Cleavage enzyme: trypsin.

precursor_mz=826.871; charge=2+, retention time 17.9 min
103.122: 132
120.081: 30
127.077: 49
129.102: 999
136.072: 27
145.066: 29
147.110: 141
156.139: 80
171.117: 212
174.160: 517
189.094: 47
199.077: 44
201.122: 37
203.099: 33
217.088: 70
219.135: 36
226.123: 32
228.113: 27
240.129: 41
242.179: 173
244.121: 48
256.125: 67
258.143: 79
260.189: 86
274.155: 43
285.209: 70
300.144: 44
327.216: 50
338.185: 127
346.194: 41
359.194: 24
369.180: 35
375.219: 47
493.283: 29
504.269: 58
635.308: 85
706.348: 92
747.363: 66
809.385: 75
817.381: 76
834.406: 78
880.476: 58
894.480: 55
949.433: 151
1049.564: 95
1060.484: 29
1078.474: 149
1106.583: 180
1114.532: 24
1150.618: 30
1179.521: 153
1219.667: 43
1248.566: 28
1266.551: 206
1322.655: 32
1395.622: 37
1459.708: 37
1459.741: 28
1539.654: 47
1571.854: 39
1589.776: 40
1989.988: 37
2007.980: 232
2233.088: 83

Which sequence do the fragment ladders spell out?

From precursor m/z 826.871 and charge 2+, the neutral mass comes to 1651.727 Da.

y fragments, read from the C-terminus, starting with one water and one proton (19.018):
y 375.219: +356.201 = unidentified residues
y 504.269: +129.050 = E
y 635.308: +131.039 = M
y 706.348: +71.040 = A
y 834.406: +128.058 = Q
y 949.433: +115.027 = D
y 1078.474: +129.041 = E
y 1179.521: +101.047 = T
y 1266.551: +87.030 = S
y 1539.654: +273.103 = a gap, perhaps S + W
Subtract the last y ion from the whole peptide (MH+): 113.08 = L/I

Reading, N- to C-terminus: L<gap 273.103>STEDQAME<gap 356.201> (unresolved stretches are given as masses). L = Leu or Ile.

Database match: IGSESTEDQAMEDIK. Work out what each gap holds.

- GSE: calculated 273.096, observed 273.103
- DIK: calculated 356.206, observed 356.201
The whole peptide comes to 1651.725 Da, against 1651.727 measured.

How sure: 0.99
Assigned peaks: y1-H2O+ 129.102; b3+ 258.143; b4-H2O+ 369.180; y3+ 375.219; y4+ 504.269; y5+ 635.308; y6+ 706.348; y7-NH3+ 817.381; y7+ 834.406; y8+ 949.433; y9+ 1078.474; y10+ 1179.521; y11+ 1266.551; y14+ 1539.654